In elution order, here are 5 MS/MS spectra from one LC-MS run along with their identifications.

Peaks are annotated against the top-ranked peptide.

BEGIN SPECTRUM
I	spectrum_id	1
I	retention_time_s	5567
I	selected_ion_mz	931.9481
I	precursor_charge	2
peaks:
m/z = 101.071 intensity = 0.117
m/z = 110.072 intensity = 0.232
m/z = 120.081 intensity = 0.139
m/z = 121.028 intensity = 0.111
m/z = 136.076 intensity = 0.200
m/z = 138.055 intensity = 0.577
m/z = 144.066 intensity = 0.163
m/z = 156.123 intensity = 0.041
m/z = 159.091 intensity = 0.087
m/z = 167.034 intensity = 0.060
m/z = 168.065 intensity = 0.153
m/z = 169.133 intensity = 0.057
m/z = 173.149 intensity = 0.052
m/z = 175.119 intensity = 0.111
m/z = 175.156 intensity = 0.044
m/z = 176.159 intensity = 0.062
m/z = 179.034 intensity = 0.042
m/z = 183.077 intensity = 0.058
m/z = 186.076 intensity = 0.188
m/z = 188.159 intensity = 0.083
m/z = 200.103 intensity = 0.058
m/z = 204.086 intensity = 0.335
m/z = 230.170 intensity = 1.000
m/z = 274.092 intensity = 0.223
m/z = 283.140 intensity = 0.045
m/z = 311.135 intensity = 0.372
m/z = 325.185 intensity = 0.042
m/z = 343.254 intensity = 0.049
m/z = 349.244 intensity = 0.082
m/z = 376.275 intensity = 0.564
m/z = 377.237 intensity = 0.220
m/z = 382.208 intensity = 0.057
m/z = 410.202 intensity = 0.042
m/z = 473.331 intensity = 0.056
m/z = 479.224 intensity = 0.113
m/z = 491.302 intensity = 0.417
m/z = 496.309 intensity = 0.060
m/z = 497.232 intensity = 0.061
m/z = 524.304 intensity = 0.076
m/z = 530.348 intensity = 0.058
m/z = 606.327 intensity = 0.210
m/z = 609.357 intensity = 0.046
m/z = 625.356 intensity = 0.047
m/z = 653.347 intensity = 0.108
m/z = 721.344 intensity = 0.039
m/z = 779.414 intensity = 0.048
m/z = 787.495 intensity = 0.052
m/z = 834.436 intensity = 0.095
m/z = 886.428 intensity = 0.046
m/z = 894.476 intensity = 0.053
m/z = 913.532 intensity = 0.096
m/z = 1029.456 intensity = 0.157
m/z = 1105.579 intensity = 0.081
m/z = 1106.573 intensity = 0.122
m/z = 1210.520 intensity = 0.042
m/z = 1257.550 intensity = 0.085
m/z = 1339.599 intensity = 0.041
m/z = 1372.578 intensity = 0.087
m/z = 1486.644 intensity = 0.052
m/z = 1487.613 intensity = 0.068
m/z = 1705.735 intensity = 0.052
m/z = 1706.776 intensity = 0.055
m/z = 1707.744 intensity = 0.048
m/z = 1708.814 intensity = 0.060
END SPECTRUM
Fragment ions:
  376.28 y1
  491.30 y2
  606.33 y3
  721.34 y4
  834.44 y5
  1339.60 y9
  1486.64 y10
  377.24 b1
  524.30 b2
  653.35 b3
  1029.46 b6
  1257.55 b8
  1372.58 b9
  1487.61 b10
  349.24 a1
  496.31 a2
  625.36 a3
  120.08 immonium F
  230.17 cleaved tag
Leading candidate: [TMT6plex]-FFETC[Carbamidomethyl]DLDN[Deamidated]DK[TMT6plex]
P(correct): 99%
Intensity explained: 43%
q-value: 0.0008

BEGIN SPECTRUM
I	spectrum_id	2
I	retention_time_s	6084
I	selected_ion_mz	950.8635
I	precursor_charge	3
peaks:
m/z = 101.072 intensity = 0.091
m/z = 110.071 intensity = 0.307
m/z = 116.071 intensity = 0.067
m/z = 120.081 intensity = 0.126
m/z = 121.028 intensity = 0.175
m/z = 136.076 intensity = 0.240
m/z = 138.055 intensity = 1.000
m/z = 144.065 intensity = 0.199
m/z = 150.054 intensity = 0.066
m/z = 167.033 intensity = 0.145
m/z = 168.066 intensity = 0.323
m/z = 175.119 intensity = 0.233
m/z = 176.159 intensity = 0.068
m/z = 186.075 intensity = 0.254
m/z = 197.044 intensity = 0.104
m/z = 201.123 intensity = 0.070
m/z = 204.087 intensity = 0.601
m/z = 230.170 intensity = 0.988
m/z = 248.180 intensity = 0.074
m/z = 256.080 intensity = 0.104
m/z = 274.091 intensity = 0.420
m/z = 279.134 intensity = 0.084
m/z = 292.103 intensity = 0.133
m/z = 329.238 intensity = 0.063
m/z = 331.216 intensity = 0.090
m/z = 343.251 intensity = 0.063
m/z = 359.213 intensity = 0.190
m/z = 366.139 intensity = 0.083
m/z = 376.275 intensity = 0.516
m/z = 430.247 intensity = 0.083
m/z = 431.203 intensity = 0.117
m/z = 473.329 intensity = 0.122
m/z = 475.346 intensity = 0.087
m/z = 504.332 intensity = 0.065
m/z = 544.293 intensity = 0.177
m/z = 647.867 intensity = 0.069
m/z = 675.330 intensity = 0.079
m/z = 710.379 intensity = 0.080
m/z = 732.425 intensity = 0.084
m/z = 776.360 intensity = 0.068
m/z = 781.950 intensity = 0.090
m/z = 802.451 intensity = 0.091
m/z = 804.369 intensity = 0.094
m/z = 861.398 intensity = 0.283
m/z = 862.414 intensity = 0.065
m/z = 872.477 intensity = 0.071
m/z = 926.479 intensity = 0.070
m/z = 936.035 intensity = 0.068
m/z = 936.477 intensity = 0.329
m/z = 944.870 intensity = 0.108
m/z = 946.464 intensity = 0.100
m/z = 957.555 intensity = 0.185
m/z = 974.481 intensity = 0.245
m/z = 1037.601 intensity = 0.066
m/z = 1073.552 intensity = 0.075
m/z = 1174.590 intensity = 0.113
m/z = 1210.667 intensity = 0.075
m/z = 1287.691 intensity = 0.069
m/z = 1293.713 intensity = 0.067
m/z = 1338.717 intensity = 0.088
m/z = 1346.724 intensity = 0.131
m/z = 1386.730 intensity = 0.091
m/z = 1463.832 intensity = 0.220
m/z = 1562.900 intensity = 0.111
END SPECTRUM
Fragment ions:
  175.12 y1
  710.38 y6
  936.48 y8
  1293.71 y9
  1463.83 y11
  732.43 y11(2+)
  1562.90 y12
  781.95 y12(2+)
  1210.67 y20(2+)
  359.21 b1
  430.25 b2
  544.29 b3
  675.33 b4
  804.37 b5
  861.40 b6
  974.48 b7
  1073.55 b8
  1174.59 b9
  1287.69 b10
  1386.73 b11
  957.56 b14(2+)
  331.22 a1
  944.87 parent-17(3+)
  136.08 immonium Y
  230.17 cleaved tag
Leading candidate: [TMT6plex]-EANMEGIVTIVGLK[TMT6plex]PETTYAVR as its M+1 isotope
P(correct): 99%
Intensity explained: 41%
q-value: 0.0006

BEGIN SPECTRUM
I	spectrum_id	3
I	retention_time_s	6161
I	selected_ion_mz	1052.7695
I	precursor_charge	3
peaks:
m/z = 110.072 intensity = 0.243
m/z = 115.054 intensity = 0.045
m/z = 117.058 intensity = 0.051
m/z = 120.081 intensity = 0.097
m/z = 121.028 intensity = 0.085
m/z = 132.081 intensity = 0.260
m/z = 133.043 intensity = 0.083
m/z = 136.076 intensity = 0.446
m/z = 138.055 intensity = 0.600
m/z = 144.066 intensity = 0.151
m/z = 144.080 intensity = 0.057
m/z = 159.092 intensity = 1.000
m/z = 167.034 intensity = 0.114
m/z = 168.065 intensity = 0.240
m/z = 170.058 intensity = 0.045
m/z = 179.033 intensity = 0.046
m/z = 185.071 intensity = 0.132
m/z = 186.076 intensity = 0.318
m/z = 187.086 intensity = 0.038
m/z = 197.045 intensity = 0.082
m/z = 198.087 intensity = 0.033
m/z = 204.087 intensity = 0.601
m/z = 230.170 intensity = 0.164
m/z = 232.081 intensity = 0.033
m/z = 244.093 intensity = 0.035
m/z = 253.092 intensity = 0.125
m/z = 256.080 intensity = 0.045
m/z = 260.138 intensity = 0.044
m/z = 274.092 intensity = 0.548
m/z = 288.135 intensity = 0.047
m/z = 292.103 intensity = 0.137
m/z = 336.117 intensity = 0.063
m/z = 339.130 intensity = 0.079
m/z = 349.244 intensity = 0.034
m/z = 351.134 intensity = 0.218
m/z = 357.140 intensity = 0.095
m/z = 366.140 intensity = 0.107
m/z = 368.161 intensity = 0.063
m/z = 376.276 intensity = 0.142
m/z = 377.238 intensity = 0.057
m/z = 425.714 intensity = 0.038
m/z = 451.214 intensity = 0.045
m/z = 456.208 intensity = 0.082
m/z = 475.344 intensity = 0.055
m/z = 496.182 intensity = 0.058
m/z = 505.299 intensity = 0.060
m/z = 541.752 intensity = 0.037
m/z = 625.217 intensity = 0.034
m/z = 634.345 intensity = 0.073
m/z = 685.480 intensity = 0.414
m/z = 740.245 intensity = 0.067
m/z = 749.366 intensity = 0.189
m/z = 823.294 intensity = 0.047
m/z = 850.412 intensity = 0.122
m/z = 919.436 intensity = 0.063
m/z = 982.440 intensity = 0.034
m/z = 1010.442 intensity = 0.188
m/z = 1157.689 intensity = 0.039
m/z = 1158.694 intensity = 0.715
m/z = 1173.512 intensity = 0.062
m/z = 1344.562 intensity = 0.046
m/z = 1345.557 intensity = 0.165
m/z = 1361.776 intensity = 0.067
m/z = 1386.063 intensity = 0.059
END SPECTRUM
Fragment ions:
  368.16 y2
  377.24 b1
  505.30 b2
  634.35 b3
  749.37 b4
  850.41 b5
  1010.44 b6
  1173.51 b7
  1345.56 b9
  1344.56 b22(2+)
  1386.06 b23-18(2+)
  349.24 a1
  244.09 internal-GDA
  336.12 internal-YGD
  496.18 internal-HDQD
  110.07 immonium H
  120.08 immonium F
  133.04 immonium C(cam)
  136.08 immonium Y
  159.09 immonium W
  230.17 cleaved tag
Leading candidate: [TMT6plex]-FQEDTC[Carbamidomethyl]YGDAGSAFAVHDQDEDTWY
P(correct): 90%
Intensity explained: 35%
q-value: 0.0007

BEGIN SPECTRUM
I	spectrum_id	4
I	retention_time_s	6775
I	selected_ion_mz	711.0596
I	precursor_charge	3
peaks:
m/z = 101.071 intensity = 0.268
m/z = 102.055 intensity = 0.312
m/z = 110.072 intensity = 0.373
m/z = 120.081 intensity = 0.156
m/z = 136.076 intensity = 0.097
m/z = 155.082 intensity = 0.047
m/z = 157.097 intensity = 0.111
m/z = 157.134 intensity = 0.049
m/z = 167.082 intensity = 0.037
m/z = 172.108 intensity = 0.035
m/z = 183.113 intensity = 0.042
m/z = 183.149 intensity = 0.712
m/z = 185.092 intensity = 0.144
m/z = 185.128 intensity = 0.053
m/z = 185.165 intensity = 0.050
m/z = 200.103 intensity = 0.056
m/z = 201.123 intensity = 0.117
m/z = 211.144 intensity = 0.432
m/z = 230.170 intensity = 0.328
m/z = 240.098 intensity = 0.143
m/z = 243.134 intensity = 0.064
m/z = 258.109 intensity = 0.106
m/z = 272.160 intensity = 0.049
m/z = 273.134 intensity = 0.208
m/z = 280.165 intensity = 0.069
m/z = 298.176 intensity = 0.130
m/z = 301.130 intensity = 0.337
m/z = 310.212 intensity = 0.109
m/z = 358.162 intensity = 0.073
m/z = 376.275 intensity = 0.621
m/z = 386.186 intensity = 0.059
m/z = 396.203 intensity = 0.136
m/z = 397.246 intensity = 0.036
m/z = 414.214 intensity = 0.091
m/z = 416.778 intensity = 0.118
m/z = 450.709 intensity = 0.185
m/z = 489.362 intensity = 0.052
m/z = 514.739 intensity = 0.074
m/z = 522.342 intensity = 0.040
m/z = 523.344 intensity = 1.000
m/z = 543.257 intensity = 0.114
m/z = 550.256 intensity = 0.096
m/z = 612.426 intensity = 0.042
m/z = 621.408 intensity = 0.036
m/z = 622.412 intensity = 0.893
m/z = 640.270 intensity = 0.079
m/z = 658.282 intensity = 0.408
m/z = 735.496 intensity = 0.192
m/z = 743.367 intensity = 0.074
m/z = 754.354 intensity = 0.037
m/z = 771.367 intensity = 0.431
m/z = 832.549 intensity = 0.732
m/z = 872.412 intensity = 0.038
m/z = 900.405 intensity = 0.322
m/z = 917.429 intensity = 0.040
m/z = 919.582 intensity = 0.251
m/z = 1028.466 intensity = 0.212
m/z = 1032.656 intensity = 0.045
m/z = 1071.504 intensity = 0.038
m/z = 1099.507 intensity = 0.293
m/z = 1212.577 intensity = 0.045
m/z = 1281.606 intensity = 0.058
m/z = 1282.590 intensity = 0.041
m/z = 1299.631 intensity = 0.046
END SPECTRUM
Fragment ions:
  376.28 y1
  523.34 y2
  622.41 y3
  735.50 y4
  832.55 y5
  416.78 y5(2+)
  919.58 y6
  1032.66 y7
  301.13 b2
  414.21 b3
  543.26 b4
  658.28 b5
  771.37 b6
  386.19 b6(2+)
  900.41 b7
  450.71 b7(2+)
  1028.47 b8
  514.74 b8(2+)
  1099.51 b9
  550.26 b9(2+)
  1299.63 b11
  396.20 b3-18
  640.27 b5-18
  1281.61 b11-18
  1282.59 b11-17
  273.13 a2
  743.37 a6
  872.41 a7
  1071.50 a9
  157.10 internal-SP-28
  157.13 internal-AL-28
  167.08 internal-SP-18
  172.11 internal-QA-28
  183.11 internal-LS-18
  183.15 internal-PI-28
  185.09 internal-SP
  185.13 internal-AL
  200.10 internal-QA
  201.12 internal-LS
  211.14 internal-PI
  240.10 internal-EQ-18
  243.13 internal-LE
  258.11 internal-EQ
  272.16 internal-ALS
  280.17 internal-LSP-18
  298.18 internal-LSP
  310.21 internal-PIV
  358.16 internal-LED
  397.25 internal-SPIV
  101.07 immonium Q
  102.06 immonium E
  110.07 immonium H
  120.08 immonium F
  136.08 immonium Y
  230.17 cleaved tag
Leading candidate: HYLEDLEQALSPIVFK[TMT6plex]
P(correct): 99%
Intensity explained: 97%
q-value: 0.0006

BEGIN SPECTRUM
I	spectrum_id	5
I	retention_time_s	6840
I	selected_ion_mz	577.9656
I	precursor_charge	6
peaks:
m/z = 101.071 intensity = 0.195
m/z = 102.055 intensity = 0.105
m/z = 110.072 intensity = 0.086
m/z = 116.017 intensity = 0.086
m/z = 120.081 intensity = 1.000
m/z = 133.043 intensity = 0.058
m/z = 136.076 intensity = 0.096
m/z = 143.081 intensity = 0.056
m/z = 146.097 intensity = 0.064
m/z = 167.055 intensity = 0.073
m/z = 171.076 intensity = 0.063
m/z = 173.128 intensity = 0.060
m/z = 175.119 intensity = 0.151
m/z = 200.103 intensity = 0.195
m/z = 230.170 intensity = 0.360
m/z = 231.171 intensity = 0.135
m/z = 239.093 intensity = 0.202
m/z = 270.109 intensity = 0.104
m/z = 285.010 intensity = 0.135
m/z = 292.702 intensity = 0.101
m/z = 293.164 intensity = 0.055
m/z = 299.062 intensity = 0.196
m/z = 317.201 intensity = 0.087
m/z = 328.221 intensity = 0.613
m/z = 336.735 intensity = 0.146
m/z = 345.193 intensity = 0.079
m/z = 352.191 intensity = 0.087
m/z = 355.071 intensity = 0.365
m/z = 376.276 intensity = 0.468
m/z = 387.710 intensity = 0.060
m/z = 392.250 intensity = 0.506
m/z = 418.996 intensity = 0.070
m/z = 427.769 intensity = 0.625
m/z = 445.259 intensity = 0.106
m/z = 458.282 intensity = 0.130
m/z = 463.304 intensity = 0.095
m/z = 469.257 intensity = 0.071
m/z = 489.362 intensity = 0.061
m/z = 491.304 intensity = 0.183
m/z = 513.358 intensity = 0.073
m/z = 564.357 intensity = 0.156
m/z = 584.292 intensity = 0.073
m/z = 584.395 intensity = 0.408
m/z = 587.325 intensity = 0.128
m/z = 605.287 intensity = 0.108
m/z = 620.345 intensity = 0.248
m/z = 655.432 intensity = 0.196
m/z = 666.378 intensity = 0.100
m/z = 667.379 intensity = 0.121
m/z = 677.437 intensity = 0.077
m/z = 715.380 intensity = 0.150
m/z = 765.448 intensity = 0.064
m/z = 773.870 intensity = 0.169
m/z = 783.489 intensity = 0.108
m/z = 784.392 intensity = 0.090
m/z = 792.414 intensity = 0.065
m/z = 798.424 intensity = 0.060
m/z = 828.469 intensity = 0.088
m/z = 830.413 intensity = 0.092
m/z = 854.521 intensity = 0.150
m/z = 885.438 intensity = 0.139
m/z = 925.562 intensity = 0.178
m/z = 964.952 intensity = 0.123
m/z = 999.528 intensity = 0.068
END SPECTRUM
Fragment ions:
  376.28 y1
  491.30 y2
  620.35 y3
  317.20 b1
  445.26 b2
  605.29 b3
  773.87 b11(2+)
  830.41 b12(2+)
  964.95 b15(2+)
  999.53 b7-18
  270.11 internal-PGD
  101.07 immonium Q
  102.06 immonium E
  120.08 immonium F
  133.04 immonium C(cam)
  230.17 cleaved tag
Leading candidate: [TMT6plex]-SQC[Carbamidomethyl]LAEVERDELPGDLPSLAADFVEDK[TMT6plex] as its M+1 isotope
P(correct): 90%
Intensity explained: 33%
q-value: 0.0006

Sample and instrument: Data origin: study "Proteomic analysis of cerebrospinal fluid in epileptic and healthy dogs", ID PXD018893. Taxonomy: Canis lupus familiaris. CSF proteins (35 µg) reduced, alkylated, acetone-precipitated, trypsin-digested, TMT sixplex labelled with pooled internal standard; nanoLC on 50 cm PepMap C18, 120 min gradient, Q Exactive Plus positive mode DDA Top8 with HCD. Experimental condition: material: cerebrospinal fluid. Peptides were generated by digestion with trypsin. Note that the instrument was Q Exactive Plus.